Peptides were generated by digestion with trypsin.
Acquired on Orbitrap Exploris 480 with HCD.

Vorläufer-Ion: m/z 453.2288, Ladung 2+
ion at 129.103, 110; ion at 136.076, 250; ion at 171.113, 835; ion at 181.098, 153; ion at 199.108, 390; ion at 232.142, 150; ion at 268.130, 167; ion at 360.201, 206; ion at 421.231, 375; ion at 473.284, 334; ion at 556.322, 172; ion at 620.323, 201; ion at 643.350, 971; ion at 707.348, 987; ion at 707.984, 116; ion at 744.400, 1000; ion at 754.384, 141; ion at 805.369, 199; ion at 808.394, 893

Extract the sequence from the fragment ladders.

Precursor m/z = 453.2288, charge = 2+, neutral mass = 904.443 Da.

The y ions, taken from the C-terminus, build up from water plus a proton (19.018):
y2 232.142: +213.124 = a gap that may be G + R, or N + V (this step gives no order)
y3 360.201: +128.059 = Q
y4 473.284: +113.083 = L/I
y5 620.323: +147.039 = M(+15.99)
y6 707.348: +87.025 = S
y7 808.394: +101.046 = T
From the final y ion to the whole peptide (MH+): 97.06 = P

Partial sequence: PTSM[Oxidation]LQ(213.124 Da). Any L could be I.

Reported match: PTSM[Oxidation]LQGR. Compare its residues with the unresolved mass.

213.124: GR, 213.123 by calculation
The whole peptide comes to 904.444 Da, against 904.443 measured.

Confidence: 99%
Annotation: 232.14 y2 | 360.20 y3 | 473.28 y4 | 620.32 y5 | 707.35 y6 | 808.39 y7 | 199.11 b2 | 556.32 y5-CH4SO | 643.35 y6-CH4SO | 744.40 y7-CH4SO | 181.10 b2-H2O | 268.13 b3-H2O | 171.11 a2 | 421.23 parent-CH4SO^2